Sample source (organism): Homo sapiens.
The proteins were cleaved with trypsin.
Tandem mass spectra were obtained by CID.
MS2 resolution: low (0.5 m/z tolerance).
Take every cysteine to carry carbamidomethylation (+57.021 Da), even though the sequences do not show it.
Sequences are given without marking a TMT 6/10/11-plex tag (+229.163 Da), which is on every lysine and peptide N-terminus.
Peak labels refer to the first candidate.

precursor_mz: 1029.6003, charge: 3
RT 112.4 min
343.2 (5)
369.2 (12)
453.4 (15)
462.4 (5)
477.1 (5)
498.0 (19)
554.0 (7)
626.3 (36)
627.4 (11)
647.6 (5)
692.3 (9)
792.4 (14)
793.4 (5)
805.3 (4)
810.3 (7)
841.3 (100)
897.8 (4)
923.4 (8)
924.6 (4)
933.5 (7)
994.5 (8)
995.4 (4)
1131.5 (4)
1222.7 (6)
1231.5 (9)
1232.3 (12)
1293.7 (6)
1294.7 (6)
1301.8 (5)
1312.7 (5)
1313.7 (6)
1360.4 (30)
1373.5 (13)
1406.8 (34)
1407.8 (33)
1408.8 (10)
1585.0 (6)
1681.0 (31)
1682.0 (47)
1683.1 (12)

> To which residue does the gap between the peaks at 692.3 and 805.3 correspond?
The gap equals 113.0 and corresponds to leucine or isoleucine (L/I), which has a residue mass of 113.1.

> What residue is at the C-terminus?
Arginine [R].

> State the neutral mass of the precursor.
M = (m/z − 1.00728) × 3 = 3085.779 Da.

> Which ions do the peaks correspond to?
y3 +PPR 369.2
y6 +SHV 692.3
y7 +L 805.3
y10 +VQV 1131.5
y15 1681.0
y15(2+) 841.3
y16(2+) +L 897.8
y17(2+) +A 933.5
y23(2+) 1231.5
b1 +L 343.2
b4 +PAD 626.3
b6 +PS 810.3
b7 +L 923.4
b7(2+) 462.4
b8 +A 994.5
b8(2+) 498.0
b10 +LD 1222.7
b11 +A 1293.7
b12 +L 1406.8
y14(2+) or b6-18 792.4
b4 iso1 627.4
b7 iso1 924.6
b8 iso1 995.4
b11 iso1 1294.7
b12 iso1 1407.8

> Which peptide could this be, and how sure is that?
LPADPSLALDALPPELLVQVLSHVPPR
Probability correct: 99%

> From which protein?
F-box only protein 17 (FBXO17, Q96EF6), residues 10 to 36.

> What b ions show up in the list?
b1, b4, b6, b7, b8, b10, b11 and b12.

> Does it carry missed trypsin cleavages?
No site was missed.

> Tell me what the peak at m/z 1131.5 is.
Ion: y10. m/z: 1131.5. Corresponds to the last 10 residues (VQVLSHVPPR), charge 1+.